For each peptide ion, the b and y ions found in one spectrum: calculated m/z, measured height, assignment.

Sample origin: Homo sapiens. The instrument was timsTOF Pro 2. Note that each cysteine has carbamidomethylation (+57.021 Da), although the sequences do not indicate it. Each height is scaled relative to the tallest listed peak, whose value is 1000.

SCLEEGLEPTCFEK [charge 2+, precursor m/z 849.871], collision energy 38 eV
490.197 / 1000 b4+
676.261 / 865 b6+
248.070 / 827 b2+
781.355 / 817 y6+
910.398 / 760 y7+
583.254 / 654 y4+
918.387 / 558 b8+
1276.518 / 558 b11+
276.155 / 490 y2+
1338.588 / 481 y11+
361.154 / 461 b3+
789.345 / 452 b7+
1080.503 / 452 y9+
1209.546 / 289 y10+
1023.482 / 115 y8+
619.239 / 87 b5+

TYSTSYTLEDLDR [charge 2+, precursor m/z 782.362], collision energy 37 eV
1111.527 / 1000 y9+
265.118 / 902 b2+
647.299 / 875 y5+
703.293 / 839 b6+
352.150 / 821 b3+
290.146 / 812 y2+
760.384 / 759 y6+
861.431 / 759 y7+
1299.606 / 688 y11+
540.230 / 634 b5+
1024.495 / 634 y8+
403.230 / 616 y3+
1212.574 / 464 y10+
518.257 / 402 y4+

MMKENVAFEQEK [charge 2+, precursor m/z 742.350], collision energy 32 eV
850.430 / 1000 y7+
680.325 / 941 y5+
804.374 / 941 b7+
964.473 / 898 y8+
751.362 / 774 y6+
951.443 / 737 b8+
634.269 / 649 b5+
520.226 / 635 b4+
1221.611 / 555 y10+
733.337 / 525 b6+
1093.516 / 387 y9+

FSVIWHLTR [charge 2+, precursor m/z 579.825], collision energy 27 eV
825.473 / 1000 y6+
712.389 / 658 y5+
389.251 / 622 y3+
526.310 / 406 y4+
633.340 / 309 b5+
235.108 / 306 b2+
1011.573 / 277 y8+
924.541 / 272 y7+
276.167 / 270 y2+
984.530 / 239 b8+
447.260 / 194 b4+
770.398 / 144 b6+

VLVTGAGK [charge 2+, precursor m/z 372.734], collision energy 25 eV
532.309 / 1000 y6+
433.241 / 557 y5+
332.193 / 207 y4+
312.228 / 159 b3+
645.393 / 159 y7+
275.171 / 139 y3+

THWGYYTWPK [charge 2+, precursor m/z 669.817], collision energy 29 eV
244.166 / 1000 y2+
425.193 / 986 b3+
430.245 / 895 y3+
694.356 / 895 y5+
239.114 / 790 b2+
531.293 / 629 y4+
1095.468 / 608 b8+
1100.520 / 476 y8+
914.441 / 392 y7+

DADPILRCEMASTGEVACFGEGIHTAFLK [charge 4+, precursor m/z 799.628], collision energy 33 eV
918.951 / 1000 y17++
868.427 / 744 y16++
962.467 / 740 y18++
775.395 / 504 y14++
536.793 / 472 y10++
725.861 / 463 y13++
690.342 / 426 y12++
839.917 / 401 y15++
997.986 / 387 y19++
610.327 / 327 y11++
823.861 / 309 b15++
478.302 / 304 y4+
941.451 / 302 b8+
1072.579 / 302 y10+
1128.027 / 297 y21++
873.395 / 295 b16++
1219.647 / 277 y11+
579.350 / 272 y5+
716.409 / 272 y6+
829.493 / 260 y7+
1208.042 / 237 y22++
1063.506 / 230 y20++
407.265 / 228 y3+
886.515 / 150 y8+
1450.715 / 147 y13+
1015.557 / 131 y9+
443.761 / 108 y8++
1379.678 / 99 y12+
508.282 / 71 y9++

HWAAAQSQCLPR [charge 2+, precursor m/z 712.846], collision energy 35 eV
466.220 / 1000 b4+
665.315 / 981 b6+
324.146 / 877 b2+
1101.547 / 773 y10+
537.257 / 745 b5+
760.377 / 698 y6+
959.473 / 651 y8+
1030.510 / 509 y9+
395.183 / 406 b3+
1287.626 / 387 y11+

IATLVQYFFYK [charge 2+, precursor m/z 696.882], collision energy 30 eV
604.313 / 1000 y4+
286.176 / 809 b3+
399.260 / 743 b4+
994.503 / 705 y7+
895.435 / 623 y6+
498.329 / 612 b5+
626.387 / 601 b6+
1107.587 / 541 y8+
936.519 / 497 b8+
1208.635 / 459 y9+
1246.651 / 350 b10+
767.376 / 328 y5+
1279.672 / 246 y10+
789.451 / 169 b7+